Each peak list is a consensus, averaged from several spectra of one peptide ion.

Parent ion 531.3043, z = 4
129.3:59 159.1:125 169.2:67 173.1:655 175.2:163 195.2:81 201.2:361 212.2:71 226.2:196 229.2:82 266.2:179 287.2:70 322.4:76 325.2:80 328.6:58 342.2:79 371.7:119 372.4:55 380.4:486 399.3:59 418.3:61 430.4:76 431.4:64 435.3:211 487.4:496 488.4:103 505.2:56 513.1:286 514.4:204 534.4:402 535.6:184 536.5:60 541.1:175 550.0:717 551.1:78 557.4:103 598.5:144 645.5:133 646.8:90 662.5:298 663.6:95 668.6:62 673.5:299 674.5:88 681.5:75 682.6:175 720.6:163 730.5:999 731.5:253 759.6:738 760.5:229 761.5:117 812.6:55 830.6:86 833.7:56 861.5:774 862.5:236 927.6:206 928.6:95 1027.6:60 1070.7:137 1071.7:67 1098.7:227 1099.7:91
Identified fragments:
759.6 → y6
550.0 → b11^2
380.4 → y6^2
534.4 → y4
673.5 → b14-18^2
662.5 → y5
513.1 → y9^2
760.5 → y6 13C
1098.7 → b11
435.3 → y3
927.6 → y8
514.4 → b10^2
535.6 → y4 13C
541.1 → b11-18^2
682.6 → b14^2
175.2 → y1
598.5 → b12^2
645.5 → y5-17
928.6 → y8 13C
663.6 → y5 13C
1099.7 → b11 13C
830.6 → y7
322.4 → y2
681.5 → b6
418.3 → y3-17
1027.6 → b10
Ranking:
- KRPVTVMTGGAPPAPQVLFR (99%)
Calculated monoisotopic mass: 2121.1881 Da; Intensity explained: 48%; Order not fixed by the main ion series: K1-V6, M7-G10

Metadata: The sample material stems from Zea mays. Dissociation method: HCD. Low-resolution MS/MS; allow 0.5 m/z on fragment masses.